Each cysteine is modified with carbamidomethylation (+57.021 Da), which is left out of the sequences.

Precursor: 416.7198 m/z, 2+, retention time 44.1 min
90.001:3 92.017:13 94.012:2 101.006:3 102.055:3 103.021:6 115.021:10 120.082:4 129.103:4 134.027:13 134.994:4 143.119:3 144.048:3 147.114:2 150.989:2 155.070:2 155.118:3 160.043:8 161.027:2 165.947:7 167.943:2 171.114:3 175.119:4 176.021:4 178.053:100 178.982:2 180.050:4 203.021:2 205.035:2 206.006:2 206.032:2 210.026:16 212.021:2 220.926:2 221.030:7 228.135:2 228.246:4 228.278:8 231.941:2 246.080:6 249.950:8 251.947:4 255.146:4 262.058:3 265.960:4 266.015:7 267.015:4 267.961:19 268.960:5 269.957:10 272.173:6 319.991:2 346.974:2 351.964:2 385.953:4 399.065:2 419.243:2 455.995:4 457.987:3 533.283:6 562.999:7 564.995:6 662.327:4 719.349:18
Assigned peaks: 175.12 y1 +R, 272.17 y2 +P, 419.24 y3 +F, 533.28 y4 +N, 662.33 y5 +E, 719.35 y6 +G, 171.11 b2 +LG, 255.15 y2-NH3, 143.12 a2, 102.06 imm. E, 120.08 imm. F
Candidates:
* LGENFPR - fairly confident, 90%
Mods: none
Elemental formula: C37H57N11O11
Monoisotopic mass: 831.4239 Da
Share of listed intensity explained: 14%
Observed mass: 831.425 Da
Order not fixed by the main ion series: none

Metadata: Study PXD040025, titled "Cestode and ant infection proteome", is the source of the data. organism=Temnothorax nylanderi. Haemolymph in ammonium bicarbonate, reduced (DTT), alkylated (iodoacetamide), LysC/trypsin digested, C18 StageTip; nanoLC 50 cm C18, 90 min gradient, Orbitrap Exploris 480 Top20 DDA with HCD. Protease for the digest: trypsin. For these spectra the fragmentation method was HCD.